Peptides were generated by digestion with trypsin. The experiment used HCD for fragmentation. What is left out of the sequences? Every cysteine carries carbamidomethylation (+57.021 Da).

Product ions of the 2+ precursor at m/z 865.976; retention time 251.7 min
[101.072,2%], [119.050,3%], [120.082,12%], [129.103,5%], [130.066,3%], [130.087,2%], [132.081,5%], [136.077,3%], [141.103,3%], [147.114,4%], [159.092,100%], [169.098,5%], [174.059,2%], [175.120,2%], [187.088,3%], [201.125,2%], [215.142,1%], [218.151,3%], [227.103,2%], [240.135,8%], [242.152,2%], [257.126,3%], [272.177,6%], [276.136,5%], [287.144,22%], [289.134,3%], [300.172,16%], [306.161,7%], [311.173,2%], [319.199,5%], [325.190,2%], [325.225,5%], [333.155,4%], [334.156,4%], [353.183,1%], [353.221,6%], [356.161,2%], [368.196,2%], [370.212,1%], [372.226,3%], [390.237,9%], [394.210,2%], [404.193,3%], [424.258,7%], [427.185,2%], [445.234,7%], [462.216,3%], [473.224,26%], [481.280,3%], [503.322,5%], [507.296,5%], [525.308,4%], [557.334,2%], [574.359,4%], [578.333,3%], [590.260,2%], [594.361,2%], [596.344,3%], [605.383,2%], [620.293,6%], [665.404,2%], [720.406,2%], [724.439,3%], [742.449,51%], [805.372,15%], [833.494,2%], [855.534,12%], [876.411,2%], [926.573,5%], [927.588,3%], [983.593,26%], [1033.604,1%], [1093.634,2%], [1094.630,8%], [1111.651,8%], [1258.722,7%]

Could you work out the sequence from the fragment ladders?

Neutral precursor mass: 1729.937 Da, from m/z 865.976 at charge 2+.

y ions read from the C-terminal end; the starting point is water plus a proton (19.018):
y1 147.114: +128.096 = K
y2 218.151: +71.037 = A
y3 319.199: +101.048 = T
y4 390.237: +71.038 = A
y5 503.322: +113.085 = L/I
y6 574.359: +71.037 = A
y8 742.449: +168.090 = a mass that would fit A + P
y9 855.534: +113.085 = L/I
y10 926.573: +71.039 = A
y11 983.593: +57.020 = G
y12 1111.651: +128.058 = Q
y13 1258.722: +147.071 = F
Mass difference, last y ion to MH+: 472.22 = unidentified residues

b ions, from the N-terminus, starting at a proton (1.007):
b1 174.059: +173.052 = M with the terminal +42.01
b2 287.144: +113.085 = L/I
b3 473.224: +186.080 = W
b4 620.293: +147.069 = F
b6 805.372: +185.079 = a mass that would fit A + N, or G + Q
b7 876.411: +71.039 = A

So far the sequence reads [Acetyl]-MLWFQGAL<gap 168.090>ALATAK, with masses in place of the unread parts. I and L are not distinguished.

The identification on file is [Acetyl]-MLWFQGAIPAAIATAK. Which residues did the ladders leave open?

The gap of 168.090 is PA, calculated 168.090.
Calculated mass 1729.923 Da; observed 1729.937 Da.

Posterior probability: 0.99
Peak labels:
y1 147.114
y2 218.151
y3 319.199
y4 390.237
y5 503.322
y6 574.359
y8 742.449
y9 855.534
y10 926.573
y11 983.593
y12 1111.651
y13 1258.722
b1 174.059
b2 287.144
b3 473.224
b4 620.293
b6 805.372
b7 876.411
y1-H2O 129.103
y1-NH3 130.087
y2-NH3 201.125
y4-H2O 372.226
y6-NH3 557.334
y8-H2O 724.439
y12-H2O 1093.634
y12-NH3 1094.630
a3 445.234
internal PA-CO 141.103
internal PA 169.098
internal PAA 240.135
internal GAI 242.152
internal QGA 257.126
internal LW-CO 272.177
internal FQ 276.136
internal LW 300.172
internal WF-CO 306.161
internal FQG 333.155
internal WF 334.156
internal AIPA 353.221
internal QGAI 370.212
internal FQGA 404.193
internal PAAIA 424.258
internal WFQ 462.216
internal PAAIAT 525.308
immonium Q 101.072
immonium F 120.082
immonium W 159.092
Looks chimeric with: GDPESPRPPALDDAFSILDLFLGR, 3+, precursor 866.79. Ions: y1 175.120, y5 605.383, y6 720.406, y7 833.494, y9 1033.604